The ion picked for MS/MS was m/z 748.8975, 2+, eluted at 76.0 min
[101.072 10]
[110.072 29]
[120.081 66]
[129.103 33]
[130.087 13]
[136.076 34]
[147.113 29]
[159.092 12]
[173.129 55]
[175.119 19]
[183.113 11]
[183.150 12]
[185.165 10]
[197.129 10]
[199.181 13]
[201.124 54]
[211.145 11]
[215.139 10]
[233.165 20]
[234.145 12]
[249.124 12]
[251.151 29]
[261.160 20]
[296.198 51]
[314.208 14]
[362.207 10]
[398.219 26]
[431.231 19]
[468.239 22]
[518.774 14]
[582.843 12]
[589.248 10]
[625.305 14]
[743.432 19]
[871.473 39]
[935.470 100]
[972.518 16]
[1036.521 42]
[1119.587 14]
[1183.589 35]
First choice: LSIFTPNVMM[+15.9949]ISK
Probability: 0.50
Competing matches: LSIFTPNVM[+15.9949]MISK (0.45)
Localization is not certain.
Species: Homo sapiens; Neutral mass: 1495.780 Da
Fragment ions for the first candidate:
147.113  y_1+
234.145  y_2+
625.305  y_5+
935.470  y_8+
468.239  y_8++
1036.521  y_9+
1183.589  y_10+
201.124  b_2+
314.208  b_3+
129.103  y_1-H2O+
130.087  y_1-NH3+
871.473  y_8-CH4SO+
972.518  y_9-CH4SO+
1119.587  y_10-CH4SO+
183.113  b_2-H2O+
296.198  b_3-H2O+
173.129  a_2+
233.165  internal-IF-CO
249.124  internal-FT
261.160  internal-IF
362.207  internal-IFT
589.248  internal-PNVMM[+15.9949]
120.081  immonium F

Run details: Sample source (organism): Homo sapiens. Conditions of this sample: material: kidney tissue; method: LC-MS/MS, Q Exactive HF. The peptides result from digestion with trypsin. Precursor fragmentation: HCD.